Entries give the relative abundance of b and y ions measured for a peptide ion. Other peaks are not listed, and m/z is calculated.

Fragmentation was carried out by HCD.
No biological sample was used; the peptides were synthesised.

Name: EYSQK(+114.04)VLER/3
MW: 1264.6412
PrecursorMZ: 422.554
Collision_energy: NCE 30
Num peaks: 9
175.119 24 y1
209.126 2 y3^2+
293.113 2 b2
304.162 29 y2
379.730 7 y5^2+
417.246 100 y3
487.275 3 y7^2+
516.314 51 y4
758.452 8 y5

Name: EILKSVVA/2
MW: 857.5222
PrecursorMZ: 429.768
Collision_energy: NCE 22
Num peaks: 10
189.123 80 y2
243.134 30 b2
286.176 7 b5^2+
308.705 7 y6^2+
375.224 3 y4
385.245 7 b7^2+
503.319 40 y5
616.403 100 y6
670.413 70 b6
769.482 40 b7

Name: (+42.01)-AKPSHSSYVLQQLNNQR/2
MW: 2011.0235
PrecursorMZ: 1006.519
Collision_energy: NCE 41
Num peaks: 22
175.119 89 y1
242.150 44 b2
303.178 26 y2
339.203 19 b3
417.220 25 y3
426.235 9 b4
531.263 42 y4
563.294 21 b5
644.347 45 y5
650.326 4 b6
737.358 9 b7
772.406 54 y6
900.465 72 y7
999.489 14 b9
1013.549 100 y8
1112.617 62 y9
1275.680 37 y10
1362.712 69 y11
1449.745 93 y12
1586.803 11 y13
1673.835 9 y14
1770.888 6 y15

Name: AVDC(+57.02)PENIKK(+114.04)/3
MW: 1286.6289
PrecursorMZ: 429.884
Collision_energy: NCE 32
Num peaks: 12
131.081 5 y1^2+
171.113 44 b2
261.156 4 y1
286.140 12 b3
389.251 67 y2
421.740 57 y6^2+
446.170 11 b4
501.755 6 y7^2+
502.335 21 y3
616.378 35 y4
745.420 24 y5
842.473 100 y6

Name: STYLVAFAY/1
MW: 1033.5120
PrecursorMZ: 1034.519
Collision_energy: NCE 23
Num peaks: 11
253.118 4 y2
352.150 14 b3
400.187 5 y3
465.234 54 b4
471.224 7 y4
564.303 72 b5
570.292 14 y5
635.340 100 b6
782.408 92 b7
846.440 3 y7
853.445 96 b8

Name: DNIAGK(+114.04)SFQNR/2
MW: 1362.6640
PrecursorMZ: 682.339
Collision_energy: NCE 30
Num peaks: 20
175.119 5 y1
230.077 100 b2
289.162 10 y2
343.161 39 b3
357.182 2 b6^2+
414.198 9 b4
417.220 9 y3
447.233 4 y6^2+
471.220 2 b5
475.744 9 y7^2+
511.262 10 y8^2+
564.289 15 y4
567.804 15 y9^2+
624.826 6 y10^2+
651.321 55 y5
713.358 4 b6
893.459 18 y6
950.480 99 y7
1021.517 98 y8
1134.601 6 y9

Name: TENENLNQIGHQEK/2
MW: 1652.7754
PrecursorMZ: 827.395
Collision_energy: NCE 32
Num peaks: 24
147.113 9 y1
231.098 47 b2
276.155 9 y2
345.140 25 b3
404.214 22 y3
474.183 18 b4
533.786 4 y9^2+
541.273 28 y4
588.226 9 b5
590.807 5 y10^2+
598.294 100 y5
655.328 7 y11^2+
701.310 11 b6
711.378 42 y6
712.350 24 y12^2+
776.871 3 y13^2+
815.353 4 b7
839.437 18 y7
943.412 7 b8
953.480 72 y8
1066.564 34 y9
1180.607 36 y10
1309.650 10 y11
1423.692 12 y12

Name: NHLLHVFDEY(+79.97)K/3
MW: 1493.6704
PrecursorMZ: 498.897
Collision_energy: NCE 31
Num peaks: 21
147.113 15 y1
252.109 28 b2
308.172 52 b5^2+
357.706 12 b6^2+
365.193 25 b3
390.142 39 y2
391.144 8 y5^2+
440.678 2 y6^2+
478.277 31 b4
488.754 6 b8^2+
509.208 24 y7^2+
519.185 21 y3
565.750 7 y8^2+
615.336 36 b5
622.292 16 y9^2+
634.212 44 y4
690.821 17 y10^2+
714.405 2 b6
781.280 100 y5
880.349 25 y6
1017.408 5 y7

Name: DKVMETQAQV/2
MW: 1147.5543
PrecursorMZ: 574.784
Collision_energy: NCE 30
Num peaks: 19
118.086 48 y1
244.129 47 b2
246.145 53 y2
317.182 30 y3
343.198 43 b3
352.668 7 b6^2+
416.697 28 b7^2+
445.241 8 y4
452.216 43 b8^2+
474.238 74 b4
516.245 23 b9^2+
517.271 35 y9^2+
546.288 14 y5
603.281 72 b5
675.331 7 y6
704.328 34 b6
832.387 100 b7
903.424 83 b8
1031.483 34 b9

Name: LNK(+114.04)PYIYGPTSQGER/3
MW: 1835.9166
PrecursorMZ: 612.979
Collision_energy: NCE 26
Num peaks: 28
175.119 5 y1
228.134 10 b2
339.164 1 y6^2+
361.183 11 y3
365.698 2 b5^2+
387.691 78 y7^2+
416.201 32 y8^2+
422.240 7 b6^2+
470.272 21 b3
489.242 13 y4
497.733 29 y9^2+
503.771 6 b7^2+
532.282 10 b8^2+
554.275 2 y10^2+
576.274 30 y5
677.321 18 y6
684.333 14 y12^2+
730.388 29 b5
774.374 90 y7
805.402 20 y13^2+
831.396 100 y8
843.472 56 b6
862.424 4 y14^2+
994.459 46 y9
1006.536 21 b7
1063.557 17 b8
1107.543 3 y10
1367.659 2 y12

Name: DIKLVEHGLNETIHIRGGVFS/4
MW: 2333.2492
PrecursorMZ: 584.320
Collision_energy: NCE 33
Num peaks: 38
106.050 100 y1
229.118 42 b2
253.118 53 y2
357.213 7 b3
418.237 31 b7^2+
436.741 47 y8^2+
446.748 16 b8^2+
470.297 38 b4
493.283 8 y9^2+
543.806 8 y10^2+
546.290 18 y15^3+
560.311 9 b10^2+
569.366 10 b5
589.304 7 y16^3+
622.331 34 y6
623.683 11 b16^3+
624.833 26 b11^2+
660.022 46 y18^3+
661.697 68 b18^3+
665.349 18 y12^2+
675.357 20 b12^2+
694.720 89 b19^3+
698.408 21 b6
702.720 63 y19^3+
721.891 6 y13^2+
731.899 9 b13^2+
735.415 48 y7
740.415 8 y20^3+
743.743 14 b20^3+
750.402 40 y14^2+
818.931 13 y15^2+
835.467 7 b7
872.474 49 y8
883.453 10 y16^2+
932.987 10 y17^2+
985.558 9 y9
992.042 18 b18^2+
1041.576 19 b19^2+

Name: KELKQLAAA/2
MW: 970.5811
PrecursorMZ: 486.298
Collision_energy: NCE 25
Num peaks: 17
161.092 55 y2
232.129 9 y3
258.145 10 b2
345.213 6 y4
370.737 9 b6^2+
371.229 35 b3
406.255 62 b7^2+
441.774 100 b8^2+
473.272 10 y5
499.324 12 b4
601.367 15 y6
627.382 10 b5
714.451 47 y7
740.466 33 b6
811.504 69 b7
843.493 53 y8
882.541 9 b8